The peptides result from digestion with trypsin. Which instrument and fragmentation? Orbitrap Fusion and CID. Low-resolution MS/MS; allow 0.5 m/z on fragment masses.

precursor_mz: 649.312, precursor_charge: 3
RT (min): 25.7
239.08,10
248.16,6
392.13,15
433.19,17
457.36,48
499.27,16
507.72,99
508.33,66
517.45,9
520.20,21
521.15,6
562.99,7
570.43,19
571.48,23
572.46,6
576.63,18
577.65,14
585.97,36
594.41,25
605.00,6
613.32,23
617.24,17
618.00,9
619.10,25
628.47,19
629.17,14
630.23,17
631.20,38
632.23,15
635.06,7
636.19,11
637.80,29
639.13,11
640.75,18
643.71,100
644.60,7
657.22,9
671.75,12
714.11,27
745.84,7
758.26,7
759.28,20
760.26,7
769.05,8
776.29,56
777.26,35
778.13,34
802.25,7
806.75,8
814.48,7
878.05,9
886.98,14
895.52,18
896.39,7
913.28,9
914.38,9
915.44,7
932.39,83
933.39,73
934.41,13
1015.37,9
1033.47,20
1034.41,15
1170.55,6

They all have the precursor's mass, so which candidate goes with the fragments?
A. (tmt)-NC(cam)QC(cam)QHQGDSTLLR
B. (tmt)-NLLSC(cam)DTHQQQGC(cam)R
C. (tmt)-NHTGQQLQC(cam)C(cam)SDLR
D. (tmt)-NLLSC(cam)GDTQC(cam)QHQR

Choice B, (tmt)-NLLSC(cam)DTHQQQGC(cam)R. The counts of b and y ions that match are 3 for A, 16 for B, 3 for C and 4 for D.

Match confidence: 0.99
Peak identities: 507.72 y8++, 932.39 b6+, 776.29 y6+, 457.36 y7++ or b2+, 631.20 y5-NH3+, 585.97 b8++, 777.26 y6+ isotope, 714.11 b10++, 520.20 y4+, 759.28 y6-NH3+, 1033.47 b7+, 570.43 b3+, 640.75 b9-H2O++, 630.23 y5-H2O+, 632.23 y5-NH3+ isotope, 392.13 y3+, 1034.41 b7+ isotope, 636.19 y10-H2O++, 913.28 y7+, 517.45 b7++, 769.05 b11-H2O++, 806.75 b12++, 760.26 y6-NH3+ isotope, 802.25 y13++, 758.26 y6-H2O+, 521.15 y4+ isotope, 1170.55 b8+